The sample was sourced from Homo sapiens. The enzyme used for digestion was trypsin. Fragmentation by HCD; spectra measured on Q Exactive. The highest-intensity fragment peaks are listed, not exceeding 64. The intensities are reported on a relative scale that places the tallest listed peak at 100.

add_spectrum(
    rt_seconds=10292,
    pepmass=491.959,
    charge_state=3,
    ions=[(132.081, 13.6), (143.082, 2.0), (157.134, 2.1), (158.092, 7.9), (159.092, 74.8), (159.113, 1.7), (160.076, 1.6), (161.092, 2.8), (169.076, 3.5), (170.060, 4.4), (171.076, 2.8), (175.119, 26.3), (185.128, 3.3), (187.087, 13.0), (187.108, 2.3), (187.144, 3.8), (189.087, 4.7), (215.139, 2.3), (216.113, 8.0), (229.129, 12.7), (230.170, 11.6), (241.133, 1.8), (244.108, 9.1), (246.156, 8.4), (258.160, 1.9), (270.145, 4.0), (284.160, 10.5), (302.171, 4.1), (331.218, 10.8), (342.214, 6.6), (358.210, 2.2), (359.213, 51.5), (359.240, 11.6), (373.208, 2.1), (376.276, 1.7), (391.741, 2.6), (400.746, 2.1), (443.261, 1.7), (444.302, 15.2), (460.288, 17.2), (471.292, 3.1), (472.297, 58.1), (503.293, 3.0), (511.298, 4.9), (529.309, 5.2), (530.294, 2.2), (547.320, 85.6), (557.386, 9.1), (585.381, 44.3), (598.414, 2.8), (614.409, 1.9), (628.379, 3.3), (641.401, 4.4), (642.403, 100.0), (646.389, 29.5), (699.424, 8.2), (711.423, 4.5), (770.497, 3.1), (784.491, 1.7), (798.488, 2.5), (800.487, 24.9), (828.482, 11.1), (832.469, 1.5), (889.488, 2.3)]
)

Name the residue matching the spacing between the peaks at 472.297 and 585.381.
The peaks are 113.084 apart, matching leucine or isoleucine (L/I) with residue mass 113.084.

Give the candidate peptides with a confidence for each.
(+229.16)-ELLGWVSTLAR, confident, 99%

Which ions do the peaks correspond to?
157.13 → internal-LA-CO
158.09 → y1-NH3
159.09 → imm. W
159.11 → internal-VS-CO
161.09 → internal-ST-CO
171.08 → internal-ST-H2O
175.12 → y1
185.13 → internal-LA
187.11 → internal-VS
187.14 → internal-TL-CO
189.09 → internal-ST
215.14 → internal-TL
216.11 → internal-GW-CO
229.13 → y2-NH3
230.17 → intact tag
244.11 → internal-GW
246.16 → y2
284.16 → internal-STL-H2O
302.17 → internal-STL
331.22 → a1
342.21 → y3-NH3
359.21 → b1
359.24 → y3
373.21 → internal-STLA
443.26 → y4-NH3
444.30 → a2
460.29 → y4
472.30 → b2
529.31 → y5-H2O
530.29 → y5-NH3
547.32 → y5
557.39 → a3
585.38 → b3
614.41 → a4
628.38 → y6-H2O
642.40 → b4
646.39 → y6
800.49 → a5
828.48 → b5
832.47 → y7
889.49 → y8

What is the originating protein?
Microtubule-actin cross-linking factor 1, isoforms 1/2/3/4/5 (MACF1, Q9UPN3), residues 1433 to 1443.

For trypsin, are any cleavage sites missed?
None present.